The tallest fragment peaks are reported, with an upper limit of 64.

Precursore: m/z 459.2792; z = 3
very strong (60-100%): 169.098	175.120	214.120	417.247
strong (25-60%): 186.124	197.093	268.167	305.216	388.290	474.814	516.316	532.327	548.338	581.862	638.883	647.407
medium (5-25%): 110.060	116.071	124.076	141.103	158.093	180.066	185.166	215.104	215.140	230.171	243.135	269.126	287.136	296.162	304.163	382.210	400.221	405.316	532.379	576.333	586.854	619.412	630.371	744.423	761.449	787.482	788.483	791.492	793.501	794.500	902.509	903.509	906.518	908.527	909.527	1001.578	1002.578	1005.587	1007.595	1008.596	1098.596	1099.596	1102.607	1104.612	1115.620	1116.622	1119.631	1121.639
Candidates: {"VNVDK[TMTpro]VLER": "99%"}
Calculated mass: 1374.8156 Da
Intensity explained: 57%
Precursor neutral mass: 1374.816 Da
Order not shown by the fragments: none
Fragment annotation: 175.12 = y1+, 214.12 = b2+, 417.25 = y3+, 516.32 = y4+, 197.09 = b2-NH3+, 186.12 = a2+, 474.81 = y5++, 532.33 = y6++, 305.22 = tag ion, 581.86 = y7++, 548.34 = internal DK[TMTpro], 647.41 = internal VDK[TMTpro], 638.88 = y8++, 304.16 = y2+, 287.14 = y2-NH3+, 630.37 = y8-NH3++, 158.09 = y1-NH3+, 400.22 = y3-NH3+, 243.14 = internal LE, 215.14 = internal LE-CO, 296.16 = b3-NH3+, 215.10 = internal VD, 532.38 = internal K[TMTpro]V, 761.45 = internal NVDK[TMTpro]

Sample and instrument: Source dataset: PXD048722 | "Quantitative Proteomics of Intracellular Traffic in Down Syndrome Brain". Derived from Mus musculus. Recorded for this sample: strain: Ts65Dn x B6C3F1 offspring; material: cerebral cortex synaptic fraction; extract: Triton-insoluble synaptic fraction. Protease used: trypsin. The measurements were made on Orbitrap Fusion.